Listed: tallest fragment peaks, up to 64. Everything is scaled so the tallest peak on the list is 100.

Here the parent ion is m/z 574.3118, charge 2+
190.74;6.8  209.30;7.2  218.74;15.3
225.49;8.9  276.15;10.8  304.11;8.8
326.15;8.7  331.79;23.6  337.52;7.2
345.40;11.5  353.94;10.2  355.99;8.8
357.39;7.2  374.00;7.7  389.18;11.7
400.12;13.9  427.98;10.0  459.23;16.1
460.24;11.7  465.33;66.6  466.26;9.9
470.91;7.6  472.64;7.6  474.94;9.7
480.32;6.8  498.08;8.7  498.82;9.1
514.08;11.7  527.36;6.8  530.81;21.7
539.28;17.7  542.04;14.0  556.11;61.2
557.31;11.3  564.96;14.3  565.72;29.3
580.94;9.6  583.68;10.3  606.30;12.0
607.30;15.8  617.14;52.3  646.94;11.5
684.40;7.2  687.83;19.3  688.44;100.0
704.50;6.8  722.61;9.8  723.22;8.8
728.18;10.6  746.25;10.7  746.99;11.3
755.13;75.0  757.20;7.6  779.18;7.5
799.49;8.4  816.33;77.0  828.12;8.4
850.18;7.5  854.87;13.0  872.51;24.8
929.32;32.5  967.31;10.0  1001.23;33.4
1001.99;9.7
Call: AFLQANNLEK [confident, 99%]
Modified residues: none
Elemental formula: C51H82N14O16
Error: +5.0 ppm
Bond coverage: 7 of 9
From protein: L-ascorbate metabolism protein UlaG (Beta-lactamase superfamily) (C8U37_11549, A0A2T5IGP9)
Protein positions: 230-239
Order not fixed by the main ion series: A1-F2
Fragment annotation:
y2+	276.15
a3+	304.11
y3+	389.18
y8++	465.33
b5-NH3+	514.08
y5+	617.14
y6+	688.44
y7+	816.33
y8+	929.32
b9+	1001.23

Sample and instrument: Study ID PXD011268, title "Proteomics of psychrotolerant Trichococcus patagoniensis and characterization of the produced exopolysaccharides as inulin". The material is from Trichococcus patagoniensis. The study examines cold adaptation in the psychrotolerant bacterium Trichococcus patagoniensis, which grows best at 30 °C but can grow below 0 °C and produces exopolysaccharide in the cold. Proteomes of cells grown at 0 °C and 30 °C were compared in quadruplicate cultures. Each sample was split into 4 gel slices, and the exopolysaccharide was characterised. Sample conditions: strain: DSM 18806T; material: cells; treatment: growth at 30 °C; extract: French press lysate, in-gel tryptic digest; fraction: gel slice c. Proteolysis was carried out with trypsin. The fragmentation method was CID, and the measurements were made on LTQ Orbitrap. Low-resolution MS/MS; allow 0.5 m/z on fragment masses.